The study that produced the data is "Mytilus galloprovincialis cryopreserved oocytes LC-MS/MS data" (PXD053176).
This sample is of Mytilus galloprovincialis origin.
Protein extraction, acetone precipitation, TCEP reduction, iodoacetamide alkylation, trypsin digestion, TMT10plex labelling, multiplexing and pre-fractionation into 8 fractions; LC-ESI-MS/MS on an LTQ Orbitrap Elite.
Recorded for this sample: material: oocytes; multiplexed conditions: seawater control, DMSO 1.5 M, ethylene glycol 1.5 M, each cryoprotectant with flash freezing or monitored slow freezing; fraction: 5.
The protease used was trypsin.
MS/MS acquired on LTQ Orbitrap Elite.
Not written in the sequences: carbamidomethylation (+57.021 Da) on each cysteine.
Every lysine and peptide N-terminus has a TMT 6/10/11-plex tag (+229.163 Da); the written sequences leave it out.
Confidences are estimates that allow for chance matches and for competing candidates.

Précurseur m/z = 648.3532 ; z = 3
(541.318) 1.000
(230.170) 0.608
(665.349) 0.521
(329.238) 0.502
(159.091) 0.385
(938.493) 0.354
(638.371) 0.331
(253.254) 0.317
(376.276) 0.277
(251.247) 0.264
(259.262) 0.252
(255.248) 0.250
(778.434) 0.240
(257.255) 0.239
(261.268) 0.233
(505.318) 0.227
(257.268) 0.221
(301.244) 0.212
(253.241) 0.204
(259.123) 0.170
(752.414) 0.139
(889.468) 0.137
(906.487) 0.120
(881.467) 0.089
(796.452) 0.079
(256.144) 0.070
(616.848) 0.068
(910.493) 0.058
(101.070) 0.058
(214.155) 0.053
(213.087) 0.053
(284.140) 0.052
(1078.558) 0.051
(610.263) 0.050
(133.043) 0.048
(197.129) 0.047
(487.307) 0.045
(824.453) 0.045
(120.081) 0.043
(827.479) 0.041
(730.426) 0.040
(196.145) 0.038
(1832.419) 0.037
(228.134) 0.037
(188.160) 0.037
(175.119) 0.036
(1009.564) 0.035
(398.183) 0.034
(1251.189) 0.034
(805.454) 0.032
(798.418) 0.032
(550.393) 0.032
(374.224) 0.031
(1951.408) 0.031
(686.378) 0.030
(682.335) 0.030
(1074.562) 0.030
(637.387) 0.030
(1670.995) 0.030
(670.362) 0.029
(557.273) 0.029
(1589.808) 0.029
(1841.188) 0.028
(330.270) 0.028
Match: VPDPWGGVQLCEK
Confidence in the match: firm, 99%
Chemical formula: C82[13C]8H141N19[15N]2O24S
Calculated mass: 1942.0388 Da
Bonds covered: 11 of 12
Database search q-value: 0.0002
Precursor neutral mass: 1942.038 Da
Residues the ladder does not order: P2-D3
Fragment ions: 541.318 is b3; 230.170 is intact tag; 665.349 is y3; 329.238 is b1; 159.091 is immonium W; 938.493 is b7; 638.371 is b4; 376.276 is y1; 778.434 is y4; 505.318 is y2; 301.244 is a1; 889.468 is y5-NH3; 906.487 is y5; 881.467 is b6; 796.452 is a5; 256.144 is int(PW-CO); 910.493 is a7; 101.070 is immonium Q; 213.087 is int(PD); 284.140 is int(PW); 610.263 is int(PDPWGG); 133.043 is immonium C(cam); 487.307 is y2-H2O; 824.453 is b5; 228.134 is int(VQ); 398.183 is int(PWGG)